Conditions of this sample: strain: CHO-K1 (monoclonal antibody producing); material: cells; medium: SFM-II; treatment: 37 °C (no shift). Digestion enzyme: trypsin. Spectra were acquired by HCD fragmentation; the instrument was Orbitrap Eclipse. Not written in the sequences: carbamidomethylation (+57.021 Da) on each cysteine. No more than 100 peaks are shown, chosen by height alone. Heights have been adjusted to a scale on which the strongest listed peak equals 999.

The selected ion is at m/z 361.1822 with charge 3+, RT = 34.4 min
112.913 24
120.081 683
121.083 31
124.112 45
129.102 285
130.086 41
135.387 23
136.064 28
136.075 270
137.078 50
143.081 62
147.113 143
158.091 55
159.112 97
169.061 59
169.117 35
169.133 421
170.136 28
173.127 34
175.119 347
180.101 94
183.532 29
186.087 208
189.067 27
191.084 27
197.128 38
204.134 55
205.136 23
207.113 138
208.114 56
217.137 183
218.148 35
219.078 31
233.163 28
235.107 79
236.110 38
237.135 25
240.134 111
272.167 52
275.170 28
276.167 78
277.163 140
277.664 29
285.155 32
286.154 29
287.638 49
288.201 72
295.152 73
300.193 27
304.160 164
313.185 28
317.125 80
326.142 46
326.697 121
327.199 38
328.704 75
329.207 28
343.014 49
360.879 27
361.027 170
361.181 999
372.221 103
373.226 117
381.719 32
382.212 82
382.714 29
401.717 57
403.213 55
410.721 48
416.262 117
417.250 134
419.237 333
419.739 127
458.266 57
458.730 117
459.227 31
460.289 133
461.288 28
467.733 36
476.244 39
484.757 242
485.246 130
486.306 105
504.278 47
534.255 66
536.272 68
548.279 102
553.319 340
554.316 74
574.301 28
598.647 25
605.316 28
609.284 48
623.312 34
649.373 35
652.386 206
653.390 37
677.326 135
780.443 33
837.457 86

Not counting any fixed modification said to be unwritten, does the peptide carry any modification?
Nope.

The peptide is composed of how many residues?
8 residues.

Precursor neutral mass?
Taking the proton mass 1.00728 off the m/z and then multiplying by 3 gives 1080.525 Da.

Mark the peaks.
mz,ion
361.18,prec^3
120.08,F immonium
175.12,y1
304.16,y2
677.33,y5
417.25,y3
458.73,y7-H2O^2
548.28,y4
534.26,b4
158.09,y1-NH3
403.21,y6^2
467.73,y7^2
121.08,F immonium M+1
286.15,y2-H2O

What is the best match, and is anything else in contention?
FEKEMIER (prob. 99%)
Probably co-isolated: LMGQVHQLR (3+), giving y2 288.20, y3 416.26, y4 553.32, y5 652.39, y6 780.44